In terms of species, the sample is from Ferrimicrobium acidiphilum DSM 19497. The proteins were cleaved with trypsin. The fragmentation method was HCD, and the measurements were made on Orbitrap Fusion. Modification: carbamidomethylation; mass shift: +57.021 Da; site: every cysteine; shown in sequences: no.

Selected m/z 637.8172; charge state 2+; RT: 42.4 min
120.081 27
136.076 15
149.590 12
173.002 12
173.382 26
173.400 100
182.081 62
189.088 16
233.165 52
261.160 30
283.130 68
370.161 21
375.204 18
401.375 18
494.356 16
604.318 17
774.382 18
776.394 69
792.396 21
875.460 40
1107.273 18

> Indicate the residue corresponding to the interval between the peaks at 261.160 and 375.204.
Gap 114.044: asparagine (N), residue mass 114.043.

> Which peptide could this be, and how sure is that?
FLNAASTSLSTY - 99%

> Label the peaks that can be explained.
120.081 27 imm. F
136.076 15 imm. Y
149.590 12 ?
173.002 12 ?
173.382 26 ?
173.400 100 ?
182.081 62 y(1)
189.088 16 internal ST
233.165 52 a(2)
261.160 30 b(2)
283.130 68 y(2)
370.161 21 y(3)
375.204 18 b(3)
401.375 18 ?
494.356 16 ?
604.318 17 b(6)
774.382 18 b(8)-H2O
776.394 69 ?
792.396 21 b(8)
875.460 40 ?
1107.273 18 ?

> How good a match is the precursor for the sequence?
The theoretical m/z is 637.8168, which gives an error of +0.6 ppm.

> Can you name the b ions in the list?
b2, b3, b6 and b8.

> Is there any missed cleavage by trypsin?
The peptide contains none.